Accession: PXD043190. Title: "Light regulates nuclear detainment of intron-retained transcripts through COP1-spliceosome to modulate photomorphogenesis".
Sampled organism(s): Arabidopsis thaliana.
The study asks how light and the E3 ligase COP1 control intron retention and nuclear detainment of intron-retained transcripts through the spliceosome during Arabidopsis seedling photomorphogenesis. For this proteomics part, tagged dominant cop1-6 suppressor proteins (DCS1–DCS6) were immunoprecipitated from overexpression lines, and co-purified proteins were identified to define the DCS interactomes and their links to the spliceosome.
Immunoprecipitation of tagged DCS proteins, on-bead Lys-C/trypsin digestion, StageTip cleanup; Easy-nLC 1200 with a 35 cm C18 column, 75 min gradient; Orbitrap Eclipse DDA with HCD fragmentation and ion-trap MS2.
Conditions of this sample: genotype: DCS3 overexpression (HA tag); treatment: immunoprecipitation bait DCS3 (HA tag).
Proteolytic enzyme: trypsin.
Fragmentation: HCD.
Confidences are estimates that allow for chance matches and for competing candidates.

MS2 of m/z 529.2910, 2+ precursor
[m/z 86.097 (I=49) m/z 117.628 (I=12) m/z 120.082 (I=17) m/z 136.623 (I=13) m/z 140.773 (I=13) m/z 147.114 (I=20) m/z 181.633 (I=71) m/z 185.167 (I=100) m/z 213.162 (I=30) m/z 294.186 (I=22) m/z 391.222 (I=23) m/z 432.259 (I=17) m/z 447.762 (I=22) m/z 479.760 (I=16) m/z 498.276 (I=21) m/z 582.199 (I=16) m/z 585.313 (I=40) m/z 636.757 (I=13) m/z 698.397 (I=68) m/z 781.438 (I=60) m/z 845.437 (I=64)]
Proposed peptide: VLM[+15.9949]LSGFFK 99%
Share of listed intensity explained: 75%; Bond coverage: 7 of 8; Neutral mass: 1056.567 Da; Order not shown by the fragments: G6-F7
Annotated peaks:
mz,ion
86.10,immonium L/I
120.08,immonium F
147.11,y1
185.17,a2
213.16,b2
294.19,y2
447.76,y8-CH4SO 2+
479.76,y8 2+
498.28,y4
585.31,y5
698.40,y6
781.44,y7-CH4SO
845.44,y7